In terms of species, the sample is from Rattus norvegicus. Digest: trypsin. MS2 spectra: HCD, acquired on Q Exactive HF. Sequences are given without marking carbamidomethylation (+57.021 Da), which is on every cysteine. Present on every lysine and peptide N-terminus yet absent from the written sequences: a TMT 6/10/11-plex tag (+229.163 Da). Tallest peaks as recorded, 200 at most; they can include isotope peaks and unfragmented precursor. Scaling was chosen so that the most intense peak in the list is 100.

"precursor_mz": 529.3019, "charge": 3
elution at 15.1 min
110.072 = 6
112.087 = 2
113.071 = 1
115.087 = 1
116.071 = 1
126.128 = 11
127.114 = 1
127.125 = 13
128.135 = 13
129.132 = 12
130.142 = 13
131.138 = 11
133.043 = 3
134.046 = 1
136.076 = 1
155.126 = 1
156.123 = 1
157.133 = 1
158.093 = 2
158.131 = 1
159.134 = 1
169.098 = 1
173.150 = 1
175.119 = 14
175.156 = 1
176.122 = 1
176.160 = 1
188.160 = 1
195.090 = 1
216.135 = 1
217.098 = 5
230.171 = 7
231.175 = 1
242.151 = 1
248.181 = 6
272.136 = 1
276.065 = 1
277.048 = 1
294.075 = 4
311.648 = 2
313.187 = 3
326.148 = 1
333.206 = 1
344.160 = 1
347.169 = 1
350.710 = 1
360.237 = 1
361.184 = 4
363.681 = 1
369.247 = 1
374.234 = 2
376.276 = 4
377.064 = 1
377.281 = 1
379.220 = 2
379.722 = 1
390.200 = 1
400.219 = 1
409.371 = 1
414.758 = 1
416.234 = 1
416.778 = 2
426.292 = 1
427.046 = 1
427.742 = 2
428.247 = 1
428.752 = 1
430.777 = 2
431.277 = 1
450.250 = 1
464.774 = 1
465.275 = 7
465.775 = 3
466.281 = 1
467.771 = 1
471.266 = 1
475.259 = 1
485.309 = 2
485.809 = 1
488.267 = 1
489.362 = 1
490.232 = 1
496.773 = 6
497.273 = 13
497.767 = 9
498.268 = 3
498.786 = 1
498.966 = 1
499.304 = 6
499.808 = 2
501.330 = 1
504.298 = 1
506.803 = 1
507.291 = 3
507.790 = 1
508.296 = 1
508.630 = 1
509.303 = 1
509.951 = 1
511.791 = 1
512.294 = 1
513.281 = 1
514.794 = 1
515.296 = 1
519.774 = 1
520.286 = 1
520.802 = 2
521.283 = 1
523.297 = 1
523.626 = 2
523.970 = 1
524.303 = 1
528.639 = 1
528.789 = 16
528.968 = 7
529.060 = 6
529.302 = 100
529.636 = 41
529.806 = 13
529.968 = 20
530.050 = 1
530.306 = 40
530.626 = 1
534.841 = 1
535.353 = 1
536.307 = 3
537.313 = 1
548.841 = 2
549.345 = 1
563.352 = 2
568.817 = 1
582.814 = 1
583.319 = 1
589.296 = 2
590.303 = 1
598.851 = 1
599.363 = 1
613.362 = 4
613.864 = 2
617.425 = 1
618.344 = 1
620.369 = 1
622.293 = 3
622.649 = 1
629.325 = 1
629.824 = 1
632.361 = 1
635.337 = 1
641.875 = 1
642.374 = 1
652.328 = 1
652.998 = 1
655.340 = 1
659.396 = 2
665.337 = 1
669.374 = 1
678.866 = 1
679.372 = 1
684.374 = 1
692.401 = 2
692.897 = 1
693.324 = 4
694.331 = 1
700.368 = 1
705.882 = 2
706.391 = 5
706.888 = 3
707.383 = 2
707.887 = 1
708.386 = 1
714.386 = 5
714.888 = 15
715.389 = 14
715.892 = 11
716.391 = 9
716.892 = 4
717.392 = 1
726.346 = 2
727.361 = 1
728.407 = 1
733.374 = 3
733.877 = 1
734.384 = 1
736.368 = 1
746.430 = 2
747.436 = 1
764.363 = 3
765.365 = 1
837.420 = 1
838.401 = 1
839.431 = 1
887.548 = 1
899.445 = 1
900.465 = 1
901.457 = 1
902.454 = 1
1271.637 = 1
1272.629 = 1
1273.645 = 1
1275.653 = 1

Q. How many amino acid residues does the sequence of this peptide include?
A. A total of 9 residues.

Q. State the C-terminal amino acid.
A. The residue is arginine (R).

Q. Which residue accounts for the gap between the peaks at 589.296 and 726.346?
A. Measured gap 137.050 versus residue mass 137.059: a match to histidine (H).

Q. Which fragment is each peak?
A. 110.07 is H immonium, 112.09 is R-NH3 immonium, 126.13 is reporter, 127.13 is reporter, 128.14 is reporter, 129.13 is reporter, 130.14 is reporter, 131.14 is reporter, 133.04 is C(cam) immonium, 134.05 is C(cam) immonium isotope, 158.09 is y1-NH3, 175.12 is y1, 176.12 is y1 isotope, 230.17 is cleaved tag, 231.18 is cleaved tag isotope, 344.16 is y3-NH3, 361.18 is y3, 363.68 is y6++, 374.23 is b2++, 390.20 is b1, 430.78 is b3++, 431.28 is b3++ isotope, 490.23 is y4, 499.30 is b4++, 499.81 is b4++ isotope, 523.30 is precursor-H2O+++, 523.63 is precursor-NH3+++, 529.30 is precursor+++, 529.64 is precursor+++ isotope, 529.97 is precursor+++ 2nd isotope, 548.84 is b5++, 549.35 is b5++ isotope, 589.30 is y5, 590.30 is y5 isotope, 598.85 is y8++, 613.36 is b6++, 613.86 is b6++ isotope, 641.88 is b7++, 642.37 is b7++ isotope, 706.39 is b8++, 706.89 is b8++ isotope, 707.38 is b8++ 2nd isotope, 707.89 is b8++ 3rd isotope, 726.35 is y6, 839.43 is y7

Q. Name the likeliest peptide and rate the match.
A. CKLHVEGER - 0.99